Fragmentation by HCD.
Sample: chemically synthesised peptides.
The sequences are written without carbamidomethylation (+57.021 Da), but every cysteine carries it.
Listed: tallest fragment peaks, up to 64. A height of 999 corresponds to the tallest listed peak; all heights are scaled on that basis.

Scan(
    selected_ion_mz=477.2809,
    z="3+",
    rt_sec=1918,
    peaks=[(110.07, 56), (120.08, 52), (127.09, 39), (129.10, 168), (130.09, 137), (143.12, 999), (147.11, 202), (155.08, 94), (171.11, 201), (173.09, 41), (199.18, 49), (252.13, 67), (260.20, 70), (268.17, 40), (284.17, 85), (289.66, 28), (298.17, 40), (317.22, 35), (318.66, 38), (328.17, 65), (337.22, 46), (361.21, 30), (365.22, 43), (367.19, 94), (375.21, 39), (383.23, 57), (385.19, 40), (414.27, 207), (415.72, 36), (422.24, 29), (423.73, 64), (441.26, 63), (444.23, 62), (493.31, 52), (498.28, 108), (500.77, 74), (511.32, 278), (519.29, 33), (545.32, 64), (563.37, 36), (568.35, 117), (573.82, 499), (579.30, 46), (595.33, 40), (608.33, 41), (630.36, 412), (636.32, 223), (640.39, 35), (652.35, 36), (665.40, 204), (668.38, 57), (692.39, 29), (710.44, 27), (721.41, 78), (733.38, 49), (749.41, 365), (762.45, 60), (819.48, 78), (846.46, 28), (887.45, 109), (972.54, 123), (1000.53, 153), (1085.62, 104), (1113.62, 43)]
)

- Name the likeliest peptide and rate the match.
  GLLGNRGPPGPPGLK 0.99

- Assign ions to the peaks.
  m/z 147.11: y1
m/z 260.20: y2
m/z 317.22: y3
m/z 414.27: y4
m/z 511.32: y5
m/z 568.35: y6
m/z 665.40: y7
m/z 762.45: y8
m/z 819.48: y9
m/z 545.32: y11 2+
m/z 573.82: y12 2+
m/z 630.36: y13 2+
m/z 171.11: b2
m/z 668.38: b7
m/z 1113.62: b12
m/z 129.10: y1-H2O
m/z 130.09: y1-NH3
m/z 143.12: a2
m/z 640.39: a7
m/z 1085.62: a12
m/z 127.09: int GP-CO
m/z 155.08: int GP
m/z 252.13: int GPP
m/z 268.17: int PGL
m/z 328.17: int GNR
m/z 365.22: int PPGL
m/z 385.19: int GNRG
m/z 441.26: int LGNR
m/z 519.29: int PGPPGL

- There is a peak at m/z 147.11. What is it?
  The peak at m/z 147.11 belongs to y1, i.e. the last residue (K), charge 1+.